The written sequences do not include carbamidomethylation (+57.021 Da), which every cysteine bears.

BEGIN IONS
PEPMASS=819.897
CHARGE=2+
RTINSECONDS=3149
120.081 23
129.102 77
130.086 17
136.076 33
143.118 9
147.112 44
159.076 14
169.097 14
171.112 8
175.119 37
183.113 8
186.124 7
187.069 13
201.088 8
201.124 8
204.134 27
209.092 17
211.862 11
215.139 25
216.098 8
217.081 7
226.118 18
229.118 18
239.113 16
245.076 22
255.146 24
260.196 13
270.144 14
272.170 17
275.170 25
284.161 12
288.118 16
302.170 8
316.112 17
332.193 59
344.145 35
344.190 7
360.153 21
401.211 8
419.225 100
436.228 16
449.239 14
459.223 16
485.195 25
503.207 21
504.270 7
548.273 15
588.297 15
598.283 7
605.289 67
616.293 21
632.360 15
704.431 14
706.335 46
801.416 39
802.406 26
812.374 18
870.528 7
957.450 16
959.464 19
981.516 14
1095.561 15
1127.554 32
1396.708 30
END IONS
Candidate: LDDAENYSVKDEIK
P(correct): 99%
Chemical formula: C70H111N17O28 | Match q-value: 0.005 | Order not fixed by the main ion series: L1-D2, A4-E5, Y7-V9, D11-E12
Fragment ions:
129.102	y1-18
130.086	y1-17
136.076	imm. Y
147.112	y1
201.124	a2
229.118	b2
260.196	y2
344.145	b3
504.270	y4
632.360	y5
981.516	y8
1095.561	y9

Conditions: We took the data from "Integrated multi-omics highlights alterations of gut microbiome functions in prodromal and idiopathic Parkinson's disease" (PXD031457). Protein digestion was performed with trypsin. The peptides were measured on Q Exactive HF.